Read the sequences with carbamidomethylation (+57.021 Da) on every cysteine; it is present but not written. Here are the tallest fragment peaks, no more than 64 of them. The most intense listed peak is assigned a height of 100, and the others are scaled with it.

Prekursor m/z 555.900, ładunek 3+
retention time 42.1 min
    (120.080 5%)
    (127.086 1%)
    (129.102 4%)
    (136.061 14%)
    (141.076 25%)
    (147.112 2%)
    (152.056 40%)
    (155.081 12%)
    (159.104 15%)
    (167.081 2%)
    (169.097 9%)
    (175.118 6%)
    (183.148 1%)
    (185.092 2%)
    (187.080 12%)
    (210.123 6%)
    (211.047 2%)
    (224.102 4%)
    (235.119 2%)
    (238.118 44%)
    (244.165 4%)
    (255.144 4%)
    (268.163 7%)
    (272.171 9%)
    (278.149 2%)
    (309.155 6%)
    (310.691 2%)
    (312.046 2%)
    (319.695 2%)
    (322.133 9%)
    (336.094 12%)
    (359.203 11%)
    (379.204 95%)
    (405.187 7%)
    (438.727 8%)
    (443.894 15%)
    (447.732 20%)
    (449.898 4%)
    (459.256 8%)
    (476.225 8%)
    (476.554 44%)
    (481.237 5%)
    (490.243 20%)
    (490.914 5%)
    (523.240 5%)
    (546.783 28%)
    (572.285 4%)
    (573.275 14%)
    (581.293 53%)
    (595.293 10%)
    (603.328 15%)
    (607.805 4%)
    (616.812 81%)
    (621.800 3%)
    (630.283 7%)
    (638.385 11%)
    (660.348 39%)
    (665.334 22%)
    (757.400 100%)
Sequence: S[Phospho]APAS[Phospho]PTHPGLMSPR, near certain, 99%
Mods: phosphorylation on S1 and phosphorylation on S5
Monoisotopic mass: 1664.6783 Da
Explained intensity: 73%
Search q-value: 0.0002
Protein match: Forkhead box protein K1 (FOXK1, P85037)
Species: Homo sapiens
Fragment assignments: 127.086: int PG-CO, 155.081: int PG, 167.081: int SP-H2O, 169.097: int AP, 175.118: y1, 185.092: int SP, 211.047: a2, 235.119: int HP, 238.118: b3-H3PO4, 255.144: y2-NH3, 268.163: int PGL, 272.171: y2, 309.155: b4-H3PO4, 336.094: b3, 359.203: y3, 379.204: y7++, 438.727: y8-H2O++, 447.732: y8++, 476.554: y13+++, 490.243: y4, 523.240: p-H3PO4+++, 546.783: y10++, 581.293: y11-H3PO4++, 603.328: y5, 616.812: y12-H3PO4++, 630.283: y11++, 660.348: y6, 665.334: y13-H3PO4++, 757.400: y7

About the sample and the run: Sample source (organism): Homo sapiens. Experimental condition: material: cancer cell line. The proteins were cleaved with trypsin. The instrument in this experiment was Q Exactive Plus.